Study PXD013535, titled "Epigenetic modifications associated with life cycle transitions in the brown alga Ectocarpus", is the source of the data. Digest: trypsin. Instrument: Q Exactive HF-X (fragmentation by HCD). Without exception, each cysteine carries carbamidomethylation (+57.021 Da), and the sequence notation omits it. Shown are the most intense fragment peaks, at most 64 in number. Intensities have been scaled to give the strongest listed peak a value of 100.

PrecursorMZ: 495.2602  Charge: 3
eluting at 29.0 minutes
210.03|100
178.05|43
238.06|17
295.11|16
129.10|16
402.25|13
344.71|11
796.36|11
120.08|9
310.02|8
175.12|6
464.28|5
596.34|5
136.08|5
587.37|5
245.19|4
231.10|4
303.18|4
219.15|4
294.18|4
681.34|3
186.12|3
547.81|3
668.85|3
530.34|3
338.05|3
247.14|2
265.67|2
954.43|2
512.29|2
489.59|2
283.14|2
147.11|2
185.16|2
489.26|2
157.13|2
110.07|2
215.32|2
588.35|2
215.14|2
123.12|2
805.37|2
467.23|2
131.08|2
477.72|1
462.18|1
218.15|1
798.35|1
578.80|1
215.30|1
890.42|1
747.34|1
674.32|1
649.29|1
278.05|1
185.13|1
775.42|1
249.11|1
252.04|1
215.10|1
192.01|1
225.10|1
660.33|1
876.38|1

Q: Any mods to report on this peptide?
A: No, nothing to report.

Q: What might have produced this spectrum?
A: FYRVDDTGKVQR
Probability: 99%
Not ruled out: nothing close

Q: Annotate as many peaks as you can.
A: 120.08 = F immonium, 136.08 = Y immonium, 175.12 = y1, 265.67 = y4²⁺, 283.14 = a2, 294.18 = y5²⁺, 303.18 = y2, 344.71 = y6²⁺, 402.25 = y3, 477.72 = b8²⁺, 489.26 = prec-H2O³⁺, 489.59 = prec-NH3³⁺, 530.34 = y4, 578.80 = y10-NH3²⁺, 587.37 = y5, 660.33 = y11-NH3²⁺, 668.85 = y11²⁺, 681.34 = b5, 796.36 = b6, 954.43 = b8

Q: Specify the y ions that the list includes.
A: y1, y2, y3, y4, y5, y6 and y11.

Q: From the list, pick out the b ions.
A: b5, b6 and b8.

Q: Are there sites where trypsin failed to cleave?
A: missed=2; after R3 and K9.

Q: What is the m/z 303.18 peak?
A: m/z 303.18 is due to y2, that is, the last 2 residues (QR), charge 1+.